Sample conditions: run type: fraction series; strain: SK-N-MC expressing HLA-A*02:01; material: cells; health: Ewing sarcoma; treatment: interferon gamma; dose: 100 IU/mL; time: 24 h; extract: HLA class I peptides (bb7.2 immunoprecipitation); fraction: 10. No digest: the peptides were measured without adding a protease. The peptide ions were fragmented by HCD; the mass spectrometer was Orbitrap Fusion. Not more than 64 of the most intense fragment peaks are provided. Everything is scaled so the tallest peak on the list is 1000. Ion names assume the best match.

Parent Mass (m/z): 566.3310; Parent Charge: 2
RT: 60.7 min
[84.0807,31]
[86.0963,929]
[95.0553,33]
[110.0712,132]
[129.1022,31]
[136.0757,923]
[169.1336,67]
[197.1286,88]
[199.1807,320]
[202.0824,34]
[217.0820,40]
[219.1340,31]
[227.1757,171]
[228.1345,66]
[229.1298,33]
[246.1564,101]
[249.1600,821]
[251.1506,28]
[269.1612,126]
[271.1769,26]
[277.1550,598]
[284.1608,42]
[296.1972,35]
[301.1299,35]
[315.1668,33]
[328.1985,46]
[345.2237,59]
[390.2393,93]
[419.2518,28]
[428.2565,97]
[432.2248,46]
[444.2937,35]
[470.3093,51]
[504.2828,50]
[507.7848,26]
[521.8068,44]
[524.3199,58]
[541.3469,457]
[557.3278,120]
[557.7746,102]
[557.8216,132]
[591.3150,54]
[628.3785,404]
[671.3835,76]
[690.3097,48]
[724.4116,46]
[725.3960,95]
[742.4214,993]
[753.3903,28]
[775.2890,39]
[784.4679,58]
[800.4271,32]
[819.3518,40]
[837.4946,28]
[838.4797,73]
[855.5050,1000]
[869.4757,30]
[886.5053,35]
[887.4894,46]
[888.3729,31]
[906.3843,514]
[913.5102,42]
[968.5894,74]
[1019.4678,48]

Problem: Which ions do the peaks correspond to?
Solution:
y2 +RA	246.1564
y3 +V	345.2237
y4 +V	444.2937
y5 +P	541.3469
y5 2+	271.1769
y6 +S	628.3785
y7 +N	742.4214
y8 +I	855.5050
y8 2+	428.2565
y9 +L	968.5894
b2 +YL	277.1550
b3 +I	390.2393
b4 +N	504.2828
b5 +S	591.3150
b8 +PVV	886.5053
b9 2+ +R	521.8068
y2-NH3	229.1298
y3-NH3	328.1985
y5-NH3	524.3199
y7-H2O	724.4116
y7-NH3	725.3960
y8-H2O	837.4946
y8-NH3	838.4797
y8-H2O 2+	419.2518
b8-NH3	869.4757
a2	249.1600
precursor-H2O 2+	557.3278
precursor-NH3 2+	557.8216
PV-CO internal	169.1336
PV internal	197.1286
NS internal	202.0824
IN internal	228.1345
SPV internal	284.1608
PVV internal	296.1972
INS internal	315.1668
immonium L/I	86.0963
immonium Y	136.0757

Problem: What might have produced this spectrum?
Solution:
#1 YLINSPVVRA 99%
Likely interfering peptide: LLSEEEYHL [z=2] - b2 227.1757, y2 269.1612, y3 432.2248, y5 690.3097, y6 819.3518, y7 906.3843, y8 1019.4678